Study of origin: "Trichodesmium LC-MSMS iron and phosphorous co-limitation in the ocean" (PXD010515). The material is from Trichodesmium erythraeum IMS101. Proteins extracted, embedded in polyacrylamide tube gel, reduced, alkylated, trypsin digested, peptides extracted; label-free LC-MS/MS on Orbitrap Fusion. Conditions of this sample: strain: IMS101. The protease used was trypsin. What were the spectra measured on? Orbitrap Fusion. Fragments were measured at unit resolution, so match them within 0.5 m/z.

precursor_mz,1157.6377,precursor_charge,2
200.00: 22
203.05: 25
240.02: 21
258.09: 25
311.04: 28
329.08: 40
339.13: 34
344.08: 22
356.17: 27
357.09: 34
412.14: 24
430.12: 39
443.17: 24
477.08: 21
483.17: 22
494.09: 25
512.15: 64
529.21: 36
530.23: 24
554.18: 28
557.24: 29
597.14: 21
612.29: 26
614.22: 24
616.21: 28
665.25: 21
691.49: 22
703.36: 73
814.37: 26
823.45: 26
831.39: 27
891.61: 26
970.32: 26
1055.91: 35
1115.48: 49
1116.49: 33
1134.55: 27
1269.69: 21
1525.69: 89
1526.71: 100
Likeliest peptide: TAEQVFIPLTVGGGIQSLENIK
Confidence in the match: highly likely
Modifications: none | Explained intensity: 47% | Cleavages seen: 7 of 21 | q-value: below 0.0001 | Protein's organism: Trichodesmium erythraeum | Order not fixed by the main ion series: T1-Q4, F6-I7, P8-V11, G12-I15, L18-K22
Fragment annotation: 616.21 [y5]; 703.36 [y6]; 831.39 [y7]; 1115.48 [y11]; 1525.69 [y15]; 430.12 [b4]; 529.21 [b5]; 356.17 [y3-H2O]; 814.37 [y7-NH3]; 412.14 [b4-H2O]; 512.15 [b5-NH3]; 1116.49 [y11 M+1]; 1526.71 [y15 M+1]